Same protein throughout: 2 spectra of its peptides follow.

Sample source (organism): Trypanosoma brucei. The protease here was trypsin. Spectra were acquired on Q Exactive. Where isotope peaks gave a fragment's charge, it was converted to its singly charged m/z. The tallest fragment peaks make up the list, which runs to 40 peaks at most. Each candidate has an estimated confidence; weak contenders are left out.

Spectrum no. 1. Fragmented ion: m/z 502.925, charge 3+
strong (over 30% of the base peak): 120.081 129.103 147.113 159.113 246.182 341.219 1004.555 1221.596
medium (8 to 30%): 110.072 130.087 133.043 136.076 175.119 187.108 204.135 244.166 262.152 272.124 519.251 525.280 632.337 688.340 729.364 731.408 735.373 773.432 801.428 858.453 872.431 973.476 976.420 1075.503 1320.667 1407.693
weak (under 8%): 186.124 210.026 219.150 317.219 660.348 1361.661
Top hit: VSVFTTHMDKDVK
Match confidence: 99%
Marked peaks: 110.072 (imm(H)) | 120.081 (imm(F)) | 129.103 (y1-H2O+) | 130.087 (y1-NH3+) | 147.113 (y1+) | 159.113 (a2+) | 187.108 (b2+) | 246.182 (y2+) | 735.373 (y6+) | 872.431 (y7+) | 973.476 (y8+) | 1221.596 (y10+) | 1320.667 (y11+) | 1407.693 (y12+)

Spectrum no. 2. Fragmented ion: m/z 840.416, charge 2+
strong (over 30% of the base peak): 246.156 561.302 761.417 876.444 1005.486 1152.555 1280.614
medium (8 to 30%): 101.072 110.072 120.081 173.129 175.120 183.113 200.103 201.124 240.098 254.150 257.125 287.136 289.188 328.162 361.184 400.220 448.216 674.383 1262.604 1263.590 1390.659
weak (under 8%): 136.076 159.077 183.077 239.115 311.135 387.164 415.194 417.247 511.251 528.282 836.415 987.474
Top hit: LSAQQFEDSILSDAR
Match confidence: 99%
Marked peaks: 101.072 (imm(Q)) | 120.081 (imm(F)) | 159.077 (int(SA)) | 173.129 (a2+) | 175.120 (y1+) | 183.113 (b2-H2O+) | 200.103 (int(AQ)) | 201.124 (b2+) | 246.156 (y2+) | 254.150 (b3-H2O+) | 257.125 (int(QQ)) | 287.136 (int(SAQ)) | 328.162 (int(AQQ)) | 361.184 (y3+) | 400.220 (b4+) | 415.194 (int(SAQQ)) | 448.216 (y4+) | 511.251 (b5-NH3+) | 528.282 (b5+) | 561.302 (y5+) | 674.383 (y6+) | 761.417 (y7+) | 876.444 (y8+) | 987.474 (y9-H2O+) | 1005.486 (y9+) | 1152.555 (y10+) | 1262.604 (y11-H2O+) | 1263.590 (y11-NH3+) | 1280.614 (y11+) | 1390.659 (y12-H2O+)

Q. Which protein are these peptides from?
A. Uncharacterized protein (Tb10.389.0720, Q388W4).

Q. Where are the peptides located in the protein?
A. LSAQQFEDSILSDAR (608-622), VSVFTTHMDKDVK (699-711).

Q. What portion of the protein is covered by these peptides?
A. A total of 28 of 1013 residues (3%).